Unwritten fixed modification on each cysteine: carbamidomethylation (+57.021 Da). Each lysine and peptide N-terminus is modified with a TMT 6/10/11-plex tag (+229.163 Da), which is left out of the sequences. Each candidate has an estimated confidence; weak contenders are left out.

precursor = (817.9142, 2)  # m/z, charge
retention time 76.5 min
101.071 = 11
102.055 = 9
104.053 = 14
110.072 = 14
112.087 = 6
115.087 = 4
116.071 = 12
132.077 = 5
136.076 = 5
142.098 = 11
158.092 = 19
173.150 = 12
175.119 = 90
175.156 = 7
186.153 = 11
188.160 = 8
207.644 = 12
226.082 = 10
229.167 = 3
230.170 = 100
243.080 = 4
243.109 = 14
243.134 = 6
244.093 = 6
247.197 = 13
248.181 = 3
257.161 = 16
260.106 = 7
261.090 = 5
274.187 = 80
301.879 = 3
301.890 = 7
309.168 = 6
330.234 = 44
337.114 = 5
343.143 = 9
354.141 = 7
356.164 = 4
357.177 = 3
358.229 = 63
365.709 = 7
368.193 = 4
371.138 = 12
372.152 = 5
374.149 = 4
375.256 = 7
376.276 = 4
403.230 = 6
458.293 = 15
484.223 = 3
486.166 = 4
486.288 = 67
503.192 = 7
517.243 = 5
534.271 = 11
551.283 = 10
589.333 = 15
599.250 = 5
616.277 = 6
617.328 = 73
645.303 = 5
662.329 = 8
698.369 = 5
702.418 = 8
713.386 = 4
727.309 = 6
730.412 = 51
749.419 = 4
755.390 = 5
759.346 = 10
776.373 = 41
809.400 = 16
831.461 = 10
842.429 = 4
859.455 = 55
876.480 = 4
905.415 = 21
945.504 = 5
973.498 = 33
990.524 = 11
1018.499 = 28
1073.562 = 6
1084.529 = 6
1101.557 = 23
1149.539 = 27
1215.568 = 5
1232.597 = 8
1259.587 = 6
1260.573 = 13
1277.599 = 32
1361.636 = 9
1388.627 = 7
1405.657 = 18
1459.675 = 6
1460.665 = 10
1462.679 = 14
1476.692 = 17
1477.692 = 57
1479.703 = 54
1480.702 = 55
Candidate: QQMLENQMEVR
Match confidence: almost certain
Other possibilities: -
Formula: C64[13C]4H116N19[15N]O22S2
Calculated mass: 1633.8119 Da
Mass error: +1.2 ppm
Cleavages seen: 10 of 10
Species: Mus musculus
Residues the ladder does not order: none
Explained peaks:
* 230.170 = tag ion
* 175.119 = y(1)
* 274.187 = y(2)
* 617.328 = b(3)
* 486.288 = b(2)
* 358.229 = b(1)
* 859.455 = b(5)
* 730.412 = b(4)
* 330.234 = a(1)
* 776.373 = y(6)
* 973.498 = b(6)
* 1277.599 = y(10)
* 1018.499 = y(8)
* 1149.539 = y(9)
* 1101.557 = b(7)
* 905.415 = y(7)
* 158.092 = y(1)-NH3
* 809.400 = prec-NH3++
* 257.161 = y(2)-NH3
* 458.293 = a(2)
* 589.333 = a(3)
* 243.109 = internal NQ
* 104.053 = Imm-M
* 1260.573 = y(10)-NH3
* 534.271 = y(4)
* 101.071 = Imm-Q
* 759.346 = y(6)-NH3
* 226.082 = internal EN-H2O
* 831.461 = a(5)
* 102.055 = Imm-E
* 1361.636 = b(9)
* 1232.597 = b(8)
* 662.329 = y(5)
* 702.418 = a(4)
* 503.192 = internal ENQM
* 260.106 = internal QM
* 354.141 = internal ENQ-H2O
* 403.230 = y(3)
* 1259.587 = y(10)-H2O
* 1073.562 = a(7)
* 244.093 = internal EN
* 1084.529 = b(7)-NH3
* 112.087 = Imm-R-NH3
* 243.134 = internal LE
* 645.303 = y(5)-NH3
* 945.504 = a(6)
* 1215.568 = b(8)-NH3
* 517.243 = y(4)-NH3
* 372.152 = internal ENQ
* 261.090 = internal ME
* 374.149 = internal NQM
* 243.080 = internal ME-H2O
* 713.386 = b(4)-NH3
* 842.429 = b(5)-NH3
* 357.177 = internal LEN

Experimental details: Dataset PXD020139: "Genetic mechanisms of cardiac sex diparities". Sample species: Mus musculus. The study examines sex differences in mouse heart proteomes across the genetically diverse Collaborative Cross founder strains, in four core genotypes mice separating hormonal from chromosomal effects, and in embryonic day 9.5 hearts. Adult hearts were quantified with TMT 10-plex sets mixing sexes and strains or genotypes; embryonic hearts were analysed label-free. Protein digestion was performed with trypsin. Note that the data were acquired on Q Exactive HF with HCD fragmentation.